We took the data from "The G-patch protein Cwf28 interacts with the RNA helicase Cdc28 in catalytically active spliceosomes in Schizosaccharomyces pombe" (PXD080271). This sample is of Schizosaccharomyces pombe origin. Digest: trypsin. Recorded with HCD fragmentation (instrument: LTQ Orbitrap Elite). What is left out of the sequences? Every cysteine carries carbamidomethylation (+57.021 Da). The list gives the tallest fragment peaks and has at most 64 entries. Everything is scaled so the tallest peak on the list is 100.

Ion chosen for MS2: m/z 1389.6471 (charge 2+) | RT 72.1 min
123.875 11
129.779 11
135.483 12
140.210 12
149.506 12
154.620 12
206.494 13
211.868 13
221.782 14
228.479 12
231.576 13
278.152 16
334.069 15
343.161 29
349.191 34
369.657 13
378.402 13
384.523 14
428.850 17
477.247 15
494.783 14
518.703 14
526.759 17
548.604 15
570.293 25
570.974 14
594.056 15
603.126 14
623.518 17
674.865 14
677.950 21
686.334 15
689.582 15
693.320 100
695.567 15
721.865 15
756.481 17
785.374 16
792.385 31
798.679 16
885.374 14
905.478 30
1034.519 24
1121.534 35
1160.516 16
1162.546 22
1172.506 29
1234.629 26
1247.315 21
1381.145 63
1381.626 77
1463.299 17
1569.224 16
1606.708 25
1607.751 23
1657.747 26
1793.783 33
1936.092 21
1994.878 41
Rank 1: GDVALNQSSNWQDELSELVSEQAMK - 99%
Monoisotopic mass: 2777.2814 Da; Precursor mass error: -0.6 ppm; Bond coverage: 12 of 24; Source protein: Pre-mRNA-splicing factor sap145 (sap145, Q9UUI3); Species: Schizosaccharomyces pombe; Observed mass: 2777.280 Da; Residues the ladder does not order: G1-A4, L5-N6, Q7-S8, S9-E14, S20-E21, M24-K25
Ions assigned: {"y2": 278.152, "y3": 349.191, "y4": 477.247, "y6": 693.320, "y7": 792.385, "y8": 905.478, "y9": 1034.519, "y10": 1121.534, "y11": 1234.629, "b4": 343.161, "b6": 570.293, "b8": 785.374, "b15": 1657.747, "p-NH3 2+": 1381.145}